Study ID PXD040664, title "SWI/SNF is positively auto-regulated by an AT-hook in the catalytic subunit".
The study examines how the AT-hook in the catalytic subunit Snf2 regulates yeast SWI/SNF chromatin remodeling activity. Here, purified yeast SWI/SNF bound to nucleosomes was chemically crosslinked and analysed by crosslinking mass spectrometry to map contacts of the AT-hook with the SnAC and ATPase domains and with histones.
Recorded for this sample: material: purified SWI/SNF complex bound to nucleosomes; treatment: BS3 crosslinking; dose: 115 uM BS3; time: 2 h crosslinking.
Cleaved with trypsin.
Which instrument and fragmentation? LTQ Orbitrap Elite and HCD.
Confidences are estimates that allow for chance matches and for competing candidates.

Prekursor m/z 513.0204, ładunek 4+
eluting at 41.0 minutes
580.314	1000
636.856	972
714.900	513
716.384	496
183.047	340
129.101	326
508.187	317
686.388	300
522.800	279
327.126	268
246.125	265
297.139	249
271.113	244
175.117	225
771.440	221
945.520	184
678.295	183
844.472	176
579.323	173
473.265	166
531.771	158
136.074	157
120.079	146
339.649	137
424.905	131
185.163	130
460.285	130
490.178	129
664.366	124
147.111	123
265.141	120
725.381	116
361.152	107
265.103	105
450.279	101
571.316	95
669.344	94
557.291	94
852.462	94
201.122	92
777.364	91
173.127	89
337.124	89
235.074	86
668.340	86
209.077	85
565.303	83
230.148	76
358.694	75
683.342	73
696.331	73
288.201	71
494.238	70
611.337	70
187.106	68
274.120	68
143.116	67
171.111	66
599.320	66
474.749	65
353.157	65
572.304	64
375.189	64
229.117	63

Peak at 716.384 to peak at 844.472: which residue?
A difference of 128.088 is observed; it matches lysine (K), residue mass 128.095.

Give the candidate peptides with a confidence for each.
C[Carbamidomethyl]ISM[Oxidation]IGVLDVTKHEFKR
Probability: 0.99

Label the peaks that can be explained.
120.08 -> Imm-F, 143.12 -> int(IG-CO), 171.11 -> int(IG), 173.13 -> int(IS-CO), 175.12 -> y1, 201.12 -> int(IS), 229.12 -> int(LD), 230.15 -> int(TK), 235.07 -> int(SM[Oxidation]), 246.13 -> a2, 274.12 -> b2, 358.69 -> y5^2+, 361.15 -> b3, 424.91 -> y10^3+, 450.28 -> y3, 473.27 -> y7^2+, 490.18 -> b4-H2O, 508.19 -> b4, 522.80 -> y8^2+, 579.32 -> y4, 580.31 -> y9^2+, 636.86 -> y10^2+, 678.30 -> b6, 686.39 -> y11^2+, 714.90 -> y12^2+, 716.38 -> y5, 771.44 -> y13^2+, 777.36 -> b7, 844.47 -> y6, 945.52 -> y7

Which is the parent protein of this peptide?
Serine/threonine-protein kinase MEC1 (MEC1, P38111), residues 1119 to 1135.

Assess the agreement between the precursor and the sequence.
Using the theoretical m/z of 513.0210, one obtains an error of -1.1 ppm.

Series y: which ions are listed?
y1, y3, y4, y5, y6, y7, y8, y9, y10, y11, y12 and y13.